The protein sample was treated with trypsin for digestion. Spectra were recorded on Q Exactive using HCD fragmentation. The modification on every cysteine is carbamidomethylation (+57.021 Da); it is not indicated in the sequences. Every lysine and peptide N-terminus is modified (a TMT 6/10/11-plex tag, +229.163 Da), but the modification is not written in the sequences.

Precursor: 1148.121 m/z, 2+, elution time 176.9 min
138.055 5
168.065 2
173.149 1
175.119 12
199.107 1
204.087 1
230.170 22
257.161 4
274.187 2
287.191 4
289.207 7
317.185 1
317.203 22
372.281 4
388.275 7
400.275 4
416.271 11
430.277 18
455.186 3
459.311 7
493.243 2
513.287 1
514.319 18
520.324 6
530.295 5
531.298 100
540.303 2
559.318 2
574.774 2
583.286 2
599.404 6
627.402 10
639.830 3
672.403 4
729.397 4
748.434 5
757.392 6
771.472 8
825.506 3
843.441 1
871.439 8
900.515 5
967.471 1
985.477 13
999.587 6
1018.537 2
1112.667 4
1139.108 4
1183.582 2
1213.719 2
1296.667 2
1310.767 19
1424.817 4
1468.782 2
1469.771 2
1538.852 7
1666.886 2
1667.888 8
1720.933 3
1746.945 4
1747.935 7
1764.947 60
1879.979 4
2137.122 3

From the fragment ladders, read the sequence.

For precursor m/z 1148.121 and charge 2+: neutral mass 2294.227 Da.

y series, reading in from the C-terminus, initial value water plus a proton (19.018):
y1 175.119: +156.101 = R
y2 274.187: +99.068 = V
y? 430.277: +156.090 = a gap (could be R, or G + V, in either order)
y? 559.318: +129.041 = E
y? 672.403: +113.085 = L/I
y? 771.472: +99.069 = V
y? 900.515: +129.043 = E
y? 999.587: +99.072 = V
y? 1112.667: +113.080 = L/I
y? 1213.719: +101.052 = T
y? 1310.767: +97.048 = P
y? 1424.817: +114.050 = N
y? 1538.852: +114.035 = N
y? 1667.888: +129.036 = E
y? 1764.947: +97.059 = P
y? 1879.979: +115.032 = D
From: last y ion; to: whole peptide (MH+); difference: 415.26 = a gap (could be W, or S + V, after taking off the terminal +229.16, in either order)

Start at 1.007 (a proton) and follow the b series from the N-terminus:
b1 317.203: +316.196 = S with the terminal +229.16
b2 416.271: +99.068 = V
b3 531.298: +115.027 = D
b5 757.392: +226.094 = a gap (could be E + P, in either order)
b6 871.439: +114.047 = N
b7 985.477: +114.038 = N
b9 1183.582: +198.105 = a gap (could be P + T, in either order)
b10 1296.667: +113.085 = L/I

These singly charged ions give only part of the sequence: SVDPENNPTLVEVLE[gap 156.090]VR. L stands for leucine or isoleucine, which have the same mass.

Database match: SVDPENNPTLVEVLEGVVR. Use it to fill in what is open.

156.090 = GV (calculated 156.090)
The whole peptide comes to 2294.232 Da, against 2294.227 measured.

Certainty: very high
Annotation: y1 (175.119); internal PT (199.107); intact tag (230.170); y2-NH3 (257.161); y2 (274.187); a1 (289.207); b1 (317.203); a2 (388.275); b2 (416.271); y4 (430.277); internal PENN (455.186); b3-H2O (513.287); b3 (531.298); internal PTLVE (540.303); y5 (559.318); y6 (672.403); a5 (729.397); b5 (757.392); y7 (771.472); a6 (843.441); b6 (871.439); y8 (900.515); b7-H2O (967.471); b7 (985.477); y9 (999.587); y10 (1112.667); precursor-H2O++ (1139.108); b9 (1183.582); y11 (1213.719); b10 (1296.667); y12 (1310.767); y13 (1424.817); y14 (1538.852); y15 (1667.888); y16-H2O (1746.945); y16-NH3 (1747.935); y16 (1764.947); y17 (1879.979)